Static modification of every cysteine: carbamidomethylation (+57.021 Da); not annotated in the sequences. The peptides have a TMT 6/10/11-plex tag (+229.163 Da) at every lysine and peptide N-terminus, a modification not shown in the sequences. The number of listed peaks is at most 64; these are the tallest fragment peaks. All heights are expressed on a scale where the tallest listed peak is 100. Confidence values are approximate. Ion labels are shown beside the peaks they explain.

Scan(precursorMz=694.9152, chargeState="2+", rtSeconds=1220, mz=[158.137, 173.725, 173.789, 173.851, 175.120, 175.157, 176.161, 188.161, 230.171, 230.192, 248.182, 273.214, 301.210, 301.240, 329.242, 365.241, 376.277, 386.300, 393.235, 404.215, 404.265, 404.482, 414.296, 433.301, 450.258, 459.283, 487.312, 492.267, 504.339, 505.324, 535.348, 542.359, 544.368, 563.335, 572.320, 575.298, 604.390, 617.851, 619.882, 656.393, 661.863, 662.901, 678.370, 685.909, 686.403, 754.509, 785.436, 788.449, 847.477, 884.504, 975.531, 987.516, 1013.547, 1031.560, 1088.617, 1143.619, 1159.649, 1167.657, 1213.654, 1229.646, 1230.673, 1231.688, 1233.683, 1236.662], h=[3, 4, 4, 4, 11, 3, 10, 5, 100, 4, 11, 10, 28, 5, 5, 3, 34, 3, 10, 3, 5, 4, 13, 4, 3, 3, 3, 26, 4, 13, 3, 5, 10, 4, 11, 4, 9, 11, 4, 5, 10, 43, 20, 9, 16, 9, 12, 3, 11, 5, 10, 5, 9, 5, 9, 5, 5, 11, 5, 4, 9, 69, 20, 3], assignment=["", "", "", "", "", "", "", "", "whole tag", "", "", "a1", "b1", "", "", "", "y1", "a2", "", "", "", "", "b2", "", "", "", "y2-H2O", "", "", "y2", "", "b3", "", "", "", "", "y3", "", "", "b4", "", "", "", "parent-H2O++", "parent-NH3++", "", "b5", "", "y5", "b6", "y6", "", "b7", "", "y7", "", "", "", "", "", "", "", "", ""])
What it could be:
- AIQNEVEK (confidence 99%)
Modifications: only the fixed ones; Elemental formula: C55[13C]8H107N13[15N]2O19; Calculated mass: 1387.8077 Da; Share of listed intensity explained: 43%; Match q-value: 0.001; Source protein: Alpha-actinin-2 (ACTN2, P35609)

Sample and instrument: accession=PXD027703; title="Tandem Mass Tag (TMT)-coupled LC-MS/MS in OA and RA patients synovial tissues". This sample is of Homo sapiens origin. Recorded for this sample: run type: fraction series; material: synovial tissue; mixed groups: rheumatoid arthritis pools and osteoarthritis pools; extract: high pH reversed-phase peptide fraction. Digestion of the proteins employed trypsin. How were the spectra acquired? On Q Exactive, using HCD.